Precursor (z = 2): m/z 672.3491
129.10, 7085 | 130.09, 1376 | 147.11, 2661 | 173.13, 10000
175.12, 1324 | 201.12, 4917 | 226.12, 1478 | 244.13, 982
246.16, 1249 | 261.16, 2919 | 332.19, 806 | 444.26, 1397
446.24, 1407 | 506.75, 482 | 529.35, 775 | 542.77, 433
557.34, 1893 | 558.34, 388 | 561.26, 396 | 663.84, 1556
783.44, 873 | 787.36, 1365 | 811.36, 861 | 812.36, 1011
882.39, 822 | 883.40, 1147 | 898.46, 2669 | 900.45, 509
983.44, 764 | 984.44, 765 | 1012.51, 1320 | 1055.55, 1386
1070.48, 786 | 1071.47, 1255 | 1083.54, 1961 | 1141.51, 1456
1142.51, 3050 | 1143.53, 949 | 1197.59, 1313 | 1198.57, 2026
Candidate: SISRIPEDNANK, 0.99
PTMs: none | Calculated monoisotopic mass: 1342.6841 Da | Precursor mass error: -0.3 ppm | Intensity explained: 72% | Cleavages seen: 8 of 11 | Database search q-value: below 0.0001 | Protein match: Wings apart-like protein homolog (Wapl, Q65Z40) | Residues: 146-157 | Protein's organism: Mus musculus | Observed mass: 1342.684 Da | Order taken from the database: S1-I2, S3-R4, P6-E7
Peak labels:
129.10 y1-H2O
130.09 y1-NH3
147.11 y1
173.13 a2
201.12 b2
244.13 y2-NH3
261.16 y2
332.19 y3
444.26 b4
446.24 y4
506.75 b9(2+)
529.35 a5
557.34 b5
561.26 y5
663.84 precursor-NH3(2+)
783.44 b7
787.36 y7
898.46 b8
900.45 y8
1012.51 b9
1055.55 a10
1083.54 b10
1197.59 b11

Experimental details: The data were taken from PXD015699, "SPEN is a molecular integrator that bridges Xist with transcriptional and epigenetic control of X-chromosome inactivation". The sample under study is from Mus musculus. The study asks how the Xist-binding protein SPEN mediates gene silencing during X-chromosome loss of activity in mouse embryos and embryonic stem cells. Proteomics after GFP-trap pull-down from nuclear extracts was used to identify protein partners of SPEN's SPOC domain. Sample conditions: material: nuclear extract; extract: GFP-trap immunoprecipitate. Enzyme used for proteolysis: trypsin. Spectra from Q Exactive HF-X, fragmentation method HCD.